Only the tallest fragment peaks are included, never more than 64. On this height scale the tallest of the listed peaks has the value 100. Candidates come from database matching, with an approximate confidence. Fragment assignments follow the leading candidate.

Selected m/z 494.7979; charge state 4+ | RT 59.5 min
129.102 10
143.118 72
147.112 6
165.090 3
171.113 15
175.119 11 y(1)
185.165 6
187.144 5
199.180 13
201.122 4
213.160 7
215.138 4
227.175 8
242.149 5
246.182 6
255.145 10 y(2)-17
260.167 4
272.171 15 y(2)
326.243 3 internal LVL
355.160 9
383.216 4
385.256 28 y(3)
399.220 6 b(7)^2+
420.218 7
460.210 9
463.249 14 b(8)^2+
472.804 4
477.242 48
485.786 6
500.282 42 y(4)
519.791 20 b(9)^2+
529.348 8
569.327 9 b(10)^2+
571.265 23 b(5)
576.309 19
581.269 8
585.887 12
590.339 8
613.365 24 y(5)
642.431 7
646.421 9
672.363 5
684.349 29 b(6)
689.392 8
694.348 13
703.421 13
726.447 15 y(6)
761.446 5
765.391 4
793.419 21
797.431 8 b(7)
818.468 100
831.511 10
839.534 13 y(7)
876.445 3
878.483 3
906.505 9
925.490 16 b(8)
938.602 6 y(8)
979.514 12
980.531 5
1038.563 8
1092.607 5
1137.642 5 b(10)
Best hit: MRPADLLQLVLLLDLPR
Probability: 99%
Mods: none; Matched intensity: 35%; Bond coverage: 12 of 16; Residues whose order the peaks leave open: M1-D5

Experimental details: The analysed material came from Homo sapiens. Proteins were proteolysed with trypsin. Fragmentation: HCD.